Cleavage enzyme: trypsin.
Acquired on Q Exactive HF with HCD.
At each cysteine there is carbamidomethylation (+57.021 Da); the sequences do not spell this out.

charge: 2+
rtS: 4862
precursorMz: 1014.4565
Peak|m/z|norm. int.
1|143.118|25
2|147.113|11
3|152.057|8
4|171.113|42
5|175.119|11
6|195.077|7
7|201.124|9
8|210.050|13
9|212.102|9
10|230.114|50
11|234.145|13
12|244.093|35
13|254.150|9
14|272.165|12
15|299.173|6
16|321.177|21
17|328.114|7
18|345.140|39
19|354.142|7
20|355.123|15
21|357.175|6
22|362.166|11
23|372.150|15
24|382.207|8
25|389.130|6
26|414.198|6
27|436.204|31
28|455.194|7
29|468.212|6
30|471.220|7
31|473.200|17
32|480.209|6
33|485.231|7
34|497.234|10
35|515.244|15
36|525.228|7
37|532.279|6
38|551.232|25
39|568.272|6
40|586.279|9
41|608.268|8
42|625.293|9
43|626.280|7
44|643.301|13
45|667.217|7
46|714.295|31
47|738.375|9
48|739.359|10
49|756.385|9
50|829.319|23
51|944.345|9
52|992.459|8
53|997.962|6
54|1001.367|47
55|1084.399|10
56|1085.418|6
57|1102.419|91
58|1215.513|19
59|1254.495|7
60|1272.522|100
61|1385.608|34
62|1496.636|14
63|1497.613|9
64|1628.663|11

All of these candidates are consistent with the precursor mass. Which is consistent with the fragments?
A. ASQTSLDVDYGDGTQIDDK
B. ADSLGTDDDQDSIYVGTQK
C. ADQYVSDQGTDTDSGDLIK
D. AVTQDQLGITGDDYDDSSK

Candidate D. Counting the matched b and y ions gives 1 for A, 1 for B, 2 for C and 18 for D.

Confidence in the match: 99%
Ion assignments: y1+ 147.11, y2+ 234.15, y3+ 321.18, y4+ 436.20, y5+ 551.23, y6+ 714.30, y7+ 829.32, y8+ 944.35, y9+ 1001.37, y10+ 1102.42, y11+ 1215.51, y12+ 1272.52, y13+ 1385.61, b2+ 171.11, b3+ 272.17, b5+ 515.24, b6+ 643.30, b7+ 756.39, y10-H2O+ 1084.40, y12-H2O+ 1254.50, y14-NH3+ 1496.64, b3-H2O+ 254.15, b4-H2O+ 382.21, b5-H2O+ 497.23, b6-H2O+ 625.29, b6-NH3+ 626.28, b7-H2O+ 738.38, b7-NH3+ 739.36, a2+ 143.12, int. VT 201.12, int. TQ-H2O 212.10, int. TQ 230.11, int. QD 244.09, int. QLG 299.17, int. TQD 345.14, int. DQL 357.18, int. QDQ 372.15, int. TGDD 389.13, int. DQLG 414.20, int. TQDQ 473.20